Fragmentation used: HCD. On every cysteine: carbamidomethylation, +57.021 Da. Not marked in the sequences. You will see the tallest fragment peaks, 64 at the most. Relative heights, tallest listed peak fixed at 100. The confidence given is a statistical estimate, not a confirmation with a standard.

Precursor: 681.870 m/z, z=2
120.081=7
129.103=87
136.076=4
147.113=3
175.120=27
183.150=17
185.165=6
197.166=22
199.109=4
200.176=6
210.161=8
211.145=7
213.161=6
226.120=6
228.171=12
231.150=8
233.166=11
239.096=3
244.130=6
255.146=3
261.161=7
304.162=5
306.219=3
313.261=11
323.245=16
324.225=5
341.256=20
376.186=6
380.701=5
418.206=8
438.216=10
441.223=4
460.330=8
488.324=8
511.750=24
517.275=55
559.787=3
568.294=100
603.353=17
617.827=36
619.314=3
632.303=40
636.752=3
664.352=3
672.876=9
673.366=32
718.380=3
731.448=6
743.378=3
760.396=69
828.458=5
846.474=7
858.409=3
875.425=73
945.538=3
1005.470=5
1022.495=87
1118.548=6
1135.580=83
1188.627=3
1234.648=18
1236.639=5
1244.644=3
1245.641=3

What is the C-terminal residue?
Arginine, written R.

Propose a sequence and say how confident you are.
- KVLFDKDVNER, 90%

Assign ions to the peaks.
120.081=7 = Imm-F
129.103=87 = ?
136.076=4 = ?
147.113=3 = ?
175.120=27 = y1+
183.150=17 = ?
185.165=6 = int(VL-CO)
197.166=22 = ?
199.109=4 = ?
200.176=6 = a2+
210.161=8 = b2-H2O+
211.145=7 = b2-NH3+
213.161=6 = int(VL)
226.120=6 = ?
228.171=12 = b2+
231.150=8 = ?
233.166=11 = int(LF-CO)
239.096=3 = ?
244.130=6 = int(DK)
255.146=3 = ?
261.161=7 = int(LF)
304.162=5 = y2+
306.219=3 = ?
313.261=11 = a3+
323.245=16 = b3-H2O+
324.225=5 = b3-NH3+
341.256=20 = b3+
376.186=6 = int(LFD)
380.701=5 = y6++
418.206=8 = y3+
438.216=10 = y7++
441.223=4 = ?
460.330=8 = a4+
488.324=8 = b4+
511.750=24 = y8++
517.275=55 = y4+
559.787=3 = ?
568.294=100 = y9++
603.353=17 = b5+
617.827=36 = y10++
619.314=3 = ?
632.303=40 = y5+
636.752=3 = ?
664.352=3 = ?
672.876=9 = prec-H2O++
673.366=32 = prec-NH3++
718.380=3 = ?
731.448=6 = b6+
743.378=3 = y6-NH3+
760.396=69 = y6+
828.458=5 = b7-H2O+
846.474=7 = b7+
858.409=3 = ?
875.425=73 = y7+
945.538=3 = b8+
1005.470=5 = y8-NH3+
1022.495=87 = y8+
1118.548=6 = y9-NH3+
1135.580=83 = y9+
1188.627=3 = b10+
1234.648=18 = y10+
1236.639=5 = ?
1244.644=3 = ?
1245.641=3 = ?

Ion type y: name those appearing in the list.
y1, y2, y3, y4, y5, y6, y7, y8, y9 and y10.

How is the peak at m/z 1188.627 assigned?
m/z 1188.627, ion b10+, the first 10 residues (KVLFDKDVNE), charge 1+.

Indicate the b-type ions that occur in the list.
b2, b3, b4, b5, b6, b7, b8 and b10.

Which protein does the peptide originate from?
Signal transducer and activator of transcription 1-alpha/beta (STAT1, P42224), residues 361 to 371.